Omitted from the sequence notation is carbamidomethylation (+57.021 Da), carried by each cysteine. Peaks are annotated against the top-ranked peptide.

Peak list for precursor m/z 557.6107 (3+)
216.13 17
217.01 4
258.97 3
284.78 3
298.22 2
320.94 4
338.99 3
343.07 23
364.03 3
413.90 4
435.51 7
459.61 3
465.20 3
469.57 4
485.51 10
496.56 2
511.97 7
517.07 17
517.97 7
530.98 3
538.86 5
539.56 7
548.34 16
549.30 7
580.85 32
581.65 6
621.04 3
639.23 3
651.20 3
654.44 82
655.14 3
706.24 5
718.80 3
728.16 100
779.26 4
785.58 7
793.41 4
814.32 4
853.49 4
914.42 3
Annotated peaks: 435.51: y7++; 517.07: y8++ +Y; 580.85: y9++ +Q; 654.44: y10++ +F; 728.16: y11++ +F; 785.58: y12++ +D; 364.03: b3+ +TDF; 639.23: b5+ +FQ; 485.51: b7-H2O++ or y11+++
Match: TDFFQYWGTRPPR, high
Calculated monoisotopic mass: 1669.8001 Da; Mass error: +6.1 ppm; Bond coverage: 6 of 12; Taxon: Trichococcus patagoniensis; Observed mass: 1669.810 Da; Order not shown by the fragments: W7-R13

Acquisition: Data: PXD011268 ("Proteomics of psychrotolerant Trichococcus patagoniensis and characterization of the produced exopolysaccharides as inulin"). The biological material was derived from Trichococcus patagoniensis. Sample conditions: strain: DSM 18806T; material: cells; treatment: growth at 0 °C; extract: French press lysate, in-gel tryptic digest; fraction: gel slice c. The proteins were cleaved with trypsin. Setup: LTQ Orbitrap, CID. The fragment scans are low resolution (about ±0.5 m/z).